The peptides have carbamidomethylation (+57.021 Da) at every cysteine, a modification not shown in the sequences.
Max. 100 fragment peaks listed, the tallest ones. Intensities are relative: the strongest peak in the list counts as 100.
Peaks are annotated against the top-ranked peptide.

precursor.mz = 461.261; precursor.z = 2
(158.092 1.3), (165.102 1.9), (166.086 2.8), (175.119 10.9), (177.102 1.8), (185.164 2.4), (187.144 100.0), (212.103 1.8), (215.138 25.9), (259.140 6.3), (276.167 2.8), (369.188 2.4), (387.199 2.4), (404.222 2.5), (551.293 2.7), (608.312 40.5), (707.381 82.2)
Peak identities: 175.12 -> y1+ +R | 276.17 -> y2+ +T | 404.22 -> y3+ +Q | 551.29 -> y4+ +F | 608.31 -> y5+ +G | 707.38 -> y6+ +V | 215.14 -> b2+ +TI | 158.09 -> y1-NH3+ | 259.14 -> y2-NH3+ | 387.20 -> y3-NH3+ | 187.14 -> a2+
Matches:
#1 TIVGFQTR [0.99]
Elemental formula: C41H68N12O12
Stretches of unproven order: T1-I2

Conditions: Recorded for this sample: organism: Trichodesmium; material: colonies of mixed morphology; setting: open ocean surface, subtropical Atlantic; extract: SDS protein extract, tryptic digest. Proteins were proteolysed with trypsin. Data were collected on Q Exactive HF.